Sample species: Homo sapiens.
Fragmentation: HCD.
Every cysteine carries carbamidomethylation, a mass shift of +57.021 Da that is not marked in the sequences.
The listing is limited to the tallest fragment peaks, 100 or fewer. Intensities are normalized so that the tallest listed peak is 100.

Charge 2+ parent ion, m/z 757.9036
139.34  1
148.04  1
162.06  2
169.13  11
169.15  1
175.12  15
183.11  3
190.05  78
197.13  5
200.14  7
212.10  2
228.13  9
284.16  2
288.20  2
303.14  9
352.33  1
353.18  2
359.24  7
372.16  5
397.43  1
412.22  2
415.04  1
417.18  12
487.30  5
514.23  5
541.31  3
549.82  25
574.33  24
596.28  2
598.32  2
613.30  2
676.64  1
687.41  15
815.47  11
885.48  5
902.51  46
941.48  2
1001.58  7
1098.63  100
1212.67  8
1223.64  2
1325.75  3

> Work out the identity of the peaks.
y1 (175.12), y2 (288.20), y3 (359.24), y4 (487.30), y5 (574.33), y6 (687.41), y7 (815.47), y8 (902.51), y9 (1001.58), y10 (1098.63), y10²⁺ (549.82), y11 (1212.67), y12 (1325.75), b1 (190.05), b2 (303.14), b3 (417.18), b4 (514.23), b5 (613.30), b8 (941.48), y8-NH3 (885.48), y10-NH3²⁺ (541.31), y11-NH3²⁺ (598.32), b3-CH4SO (353.18), b5-NH3 (596.28), a1 (162.06), int. PV-CO (169.13), int. PV (197.13), int. LN-CO (200.14), int. NP (212.10), int. LN (228.13), int. PVS (284.16), int. PVSQ (412.22)

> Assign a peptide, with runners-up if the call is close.
  (ac)-M(ox)LNPVSQLSQAIR (very strong)

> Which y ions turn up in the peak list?
y1, y2, y3, y4, y5, y6, y7, y8, y9, y10, y11 and y12.

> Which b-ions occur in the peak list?
b1, b2, b3, b4, b5 and b8.

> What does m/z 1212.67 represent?
Peak at m/z 1212.67, assigned y11: the last 11 residues (NPVSQLSQAIR), charge 1+.